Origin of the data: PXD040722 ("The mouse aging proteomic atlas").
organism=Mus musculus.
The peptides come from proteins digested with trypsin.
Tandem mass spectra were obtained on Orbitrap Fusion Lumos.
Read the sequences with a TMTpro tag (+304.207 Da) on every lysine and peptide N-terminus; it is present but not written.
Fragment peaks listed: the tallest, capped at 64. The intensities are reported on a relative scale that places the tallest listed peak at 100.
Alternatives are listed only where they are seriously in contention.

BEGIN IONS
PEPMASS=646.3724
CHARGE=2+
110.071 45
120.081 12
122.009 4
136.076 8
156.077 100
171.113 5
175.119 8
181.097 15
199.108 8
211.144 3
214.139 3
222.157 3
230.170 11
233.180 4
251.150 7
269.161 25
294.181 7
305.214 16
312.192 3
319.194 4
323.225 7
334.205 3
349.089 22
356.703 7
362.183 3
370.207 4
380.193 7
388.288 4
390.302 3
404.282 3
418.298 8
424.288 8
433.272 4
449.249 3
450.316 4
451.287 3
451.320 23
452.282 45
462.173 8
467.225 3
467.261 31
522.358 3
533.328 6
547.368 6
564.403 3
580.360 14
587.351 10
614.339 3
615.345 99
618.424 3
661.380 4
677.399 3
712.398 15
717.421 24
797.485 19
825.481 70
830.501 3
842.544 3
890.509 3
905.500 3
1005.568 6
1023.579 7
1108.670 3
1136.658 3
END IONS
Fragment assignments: {"imm. H": 110.07, "imm. F": 120.08, "imm. Y": 136.08, "y1": 156.08, "internal PT-CO": 171.11, "internal PT-H2O": 181.10, "internal PT": 199.11, "internal PI": 211.14, "y2-H2O": 251.15, "y2": 269.16, "internal IPT-H2O": 294.18, "whole tag": 305.21, "internal IPT": 312.19, "y3": 370.21, "a1": 424.29, "y4-H2O": 449.25, "b1": 452.28, "y4": 467.26, "a2": 587.35, "b2": 615.35, "y6": 677.40, "b3": 712.40, "a4": 797.49, "b4": 825.48, "b6-H2O": 1005.57, "b6": 1023.58, "a7": 1108.67, "b7": 1136.66}
Rank 1: FYPIPTLH, probability 99%
PTMs: only the fixed ones | Chemical formula: C58[13C]7H95N11[15N]2O14 | Monoisotopic mass: 1290.7297 Da | Share of listed intensity explained: 72% | Bond coverage: 7 of 7 | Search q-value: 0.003 | Taxon: Mus musculus | Peptide ends: one end was not made by the enzyme